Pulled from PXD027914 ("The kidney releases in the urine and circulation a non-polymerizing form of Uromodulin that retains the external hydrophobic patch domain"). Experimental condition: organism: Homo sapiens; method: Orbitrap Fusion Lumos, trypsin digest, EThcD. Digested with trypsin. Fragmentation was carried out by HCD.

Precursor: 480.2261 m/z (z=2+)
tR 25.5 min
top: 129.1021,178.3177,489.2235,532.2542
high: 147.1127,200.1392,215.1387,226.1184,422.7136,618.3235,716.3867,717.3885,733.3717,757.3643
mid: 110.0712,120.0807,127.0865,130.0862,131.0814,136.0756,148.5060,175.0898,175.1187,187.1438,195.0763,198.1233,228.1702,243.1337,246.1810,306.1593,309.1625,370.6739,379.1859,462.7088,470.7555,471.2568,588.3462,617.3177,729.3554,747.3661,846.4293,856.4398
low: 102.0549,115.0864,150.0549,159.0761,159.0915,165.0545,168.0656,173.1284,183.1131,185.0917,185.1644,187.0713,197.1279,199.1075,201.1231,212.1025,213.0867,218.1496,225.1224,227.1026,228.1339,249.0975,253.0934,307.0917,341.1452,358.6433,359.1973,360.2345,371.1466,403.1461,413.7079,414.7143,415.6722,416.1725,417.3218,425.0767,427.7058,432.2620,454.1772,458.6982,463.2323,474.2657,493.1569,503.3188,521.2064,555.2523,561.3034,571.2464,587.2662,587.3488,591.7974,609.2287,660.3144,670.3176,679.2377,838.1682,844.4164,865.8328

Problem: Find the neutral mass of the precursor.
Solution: 958.438 Da, which is the difference m/z − 1.00728 multiplied by 2.

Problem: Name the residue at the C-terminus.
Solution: Lysine, symbol K.

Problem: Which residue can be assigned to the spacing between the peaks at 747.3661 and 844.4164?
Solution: The gap amounts to 97.0503; the matching residue is proline (P) at residue mass 97.0528.

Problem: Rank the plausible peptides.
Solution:
1. DPEGEWVK, probability 0.99

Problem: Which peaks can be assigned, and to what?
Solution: 102.0549 immonium E; 129.1021 y1-H2O; 130.0862 y1-NH3; 147.1127 y1; 159.0915 immonium W; 185.0917 a2; 195.0763 b2-H2O; 213.0867 b2; 228.1702 y2-H2O; 246.1810 y2; 413.7079 y7-H2O^2; 422.7136 y7^2; 432.2620 y3; 561.3034 y4; 618.3235 y5; 729.3554 y6-H2O; 747.3661 y6; 844.4164 y7

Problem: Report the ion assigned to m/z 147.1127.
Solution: m/z: 147.1127 | Ion: y1 | Description: the last residue (K), charge 1+

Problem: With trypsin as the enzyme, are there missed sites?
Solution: Zero.

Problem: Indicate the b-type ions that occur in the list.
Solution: b2.